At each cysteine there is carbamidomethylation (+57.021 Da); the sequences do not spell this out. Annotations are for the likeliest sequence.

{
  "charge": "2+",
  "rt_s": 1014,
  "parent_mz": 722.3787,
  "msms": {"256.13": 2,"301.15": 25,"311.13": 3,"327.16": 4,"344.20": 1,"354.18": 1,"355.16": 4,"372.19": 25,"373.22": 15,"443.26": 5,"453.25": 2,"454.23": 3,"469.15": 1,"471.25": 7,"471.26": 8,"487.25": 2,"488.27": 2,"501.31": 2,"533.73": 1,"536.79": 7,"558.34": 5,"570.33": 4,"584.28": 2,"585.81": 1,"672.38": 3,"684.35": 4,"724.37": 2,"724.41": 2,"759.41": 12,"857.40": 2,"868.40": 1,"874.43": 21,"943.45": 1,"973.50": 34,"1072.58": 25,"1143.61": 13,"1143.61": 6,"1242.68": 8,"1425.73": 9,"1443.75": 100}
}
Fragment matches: 301.15 b3; 344.20 a4; 354.18 b4-H2O; 355.16 b4-NH3; 372.19 b4; 373.22 y3; 443.26 a5; 453.25 b5-H2O; 454.23 b5-NH3; 471.26 b5; 487.25 y9^2; 501.31 y4; 536.79 y10^2; 558.34 y5; 570.33 b6; 672.38 y6; 759.41 y7; 857.40 y8-NH3; 868.40 b9-H2O; 874.43 y8; 943.45 b10; 973.50 y9; 1072.58 y10; 1143.61 y11; 1242.68 y12; 1443.75 p
Peptide: SNVAVVDSNGKPTR
Confidence in the match: 99%
Modifications: none
Molecular formula: C59H102N20O22
Theoretical neutral mass: 1442.7478 Da
Share of listed intensity explained: 86%
Source protein: Large ribosomal subunit protein uL24 (rplX, B8H4E5)
Measured neutral mass: 1442.743 Da
Specificity: one end was not made by the enzyme

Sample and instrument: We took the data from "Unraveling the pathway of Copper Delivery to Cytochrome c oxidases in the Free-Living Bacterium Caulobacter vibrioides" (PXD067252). The sample derives from Caulobacter vibrioides NA1000. The proteins had been digested by trypsin. The spectra were recorded on timsTOF Pro.